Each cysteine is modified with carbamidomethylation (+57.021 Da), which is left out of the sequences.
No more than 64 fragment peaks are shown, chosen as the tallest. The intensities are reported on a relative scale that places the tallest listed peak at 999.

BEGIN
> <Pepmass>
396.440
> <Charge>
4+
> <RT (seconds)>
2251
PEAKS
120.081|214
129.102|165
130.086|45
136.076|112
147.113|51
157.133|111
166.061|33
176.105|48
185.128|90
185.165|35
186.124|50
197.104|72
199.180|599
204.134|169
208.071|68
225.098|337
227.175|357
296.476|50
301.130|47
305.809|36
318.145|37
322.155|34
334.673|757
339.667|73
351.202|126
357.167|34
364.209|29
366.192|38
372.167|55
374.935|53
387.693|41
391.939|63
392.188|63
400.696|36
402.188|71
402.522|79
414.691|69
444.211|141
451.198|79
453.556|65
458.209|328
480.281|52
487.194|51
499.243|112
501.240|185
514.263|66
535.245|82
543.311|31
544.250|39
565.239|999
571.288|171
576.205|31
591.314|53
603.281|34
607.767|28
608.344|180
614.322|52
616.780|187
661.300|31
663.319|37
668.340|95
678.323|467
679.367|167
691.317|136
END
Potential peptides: {"SHFDKYHPGYFGK": 0.99}
Elemental formula: C76H99N19O19; Matched intensity: 45%; Cleavages seen: 10 of 12; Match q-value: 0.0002; Residues the ladder does not order: K5-H7
Fragment annotation:
- immonium F, 120.081
- y1-H2O, 129.102
- y1-NH3, 130.086
- immonium Y, 136.076
- y1, 147.113
- y3^2, 176.105
- y2-H2O, 186.124
- a2, 197.104
- y2, 204.134
- b2, 225.098
- YH internal, 301.130
- b7^3, 305.809
- PGY internal, 318.145
- y6^2, 334.673
- y3, 351.202
- b9^3, 357.167
- y9^3, 366.192
- b3, 372.167
- prec-H2O^4, 391.939
- prec-NH3^4, 392.188
- y11^3, 453.556
- b7^2, 458.209
- b4, 487.194
- y12^3, 499.243
- y4, 514.263
- b9^2, 535.245
- DKYH internal, 544.250
- y5, 571.288
- b10-H2O^2, 607.767
- b10^2, 616.780
- y6, 668.340

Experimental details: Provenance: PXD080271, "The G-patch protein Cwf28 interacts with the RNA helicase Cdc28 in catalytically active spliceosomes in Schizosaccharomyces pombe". Organism(s): Schizosaccharomyces pombe. The proteins had been digested by trypsin. Fragment spectra were generated by HCD and measured on LTQ Orbitrap Elite.